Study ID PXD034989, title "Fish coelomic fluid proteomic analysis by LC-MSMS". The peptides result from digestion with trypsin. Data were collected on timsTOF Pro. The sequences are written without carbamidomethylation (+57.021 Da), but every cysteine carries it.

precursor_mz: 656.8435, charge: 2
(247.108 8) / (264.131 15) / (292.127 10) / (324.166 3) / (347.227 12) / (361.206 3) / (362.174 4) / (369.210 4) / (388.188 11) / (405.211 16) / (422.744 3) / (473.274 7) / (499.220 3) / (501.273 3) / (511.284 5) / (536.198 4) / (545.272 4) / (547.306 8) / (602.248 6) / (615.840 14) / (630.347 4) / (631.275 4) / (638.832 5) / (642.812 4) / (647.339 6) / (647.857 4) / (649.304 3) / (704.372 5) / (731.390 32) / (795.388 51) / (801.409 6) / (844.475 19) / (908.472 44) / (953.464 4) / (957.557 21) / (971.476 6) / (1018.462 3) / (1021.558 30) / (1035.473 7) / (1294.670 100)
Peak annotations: 795.39 = y7, 908.47 = y8, 731.39 = y7-64, 1021.56 = y9, 957.56 = y9-64, 844.48 = y8-64, 405.21 = b3, 264.13 = a2, 347.23 = y3, 388.19 = b3-17, 292.13 = b2, 547.31 = y5, 1035.47 = b9-18, 511.28 = y9^2, 362.17 = IM(+15.99)T internal, 630.35 = y6-18, 501.27 = b4-17
Likeliest peptide: QYLIM(+15.99)TAESIK
Probability correct: 99%
Modifications: oxidation on M5; Chemical formula: C58H97N13O19S; Cleavages seen: 5 of 10; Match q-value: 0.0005; Residues whose order the peaks leave open: Q1-Y2, M5-T6, A7-E8, S9-K11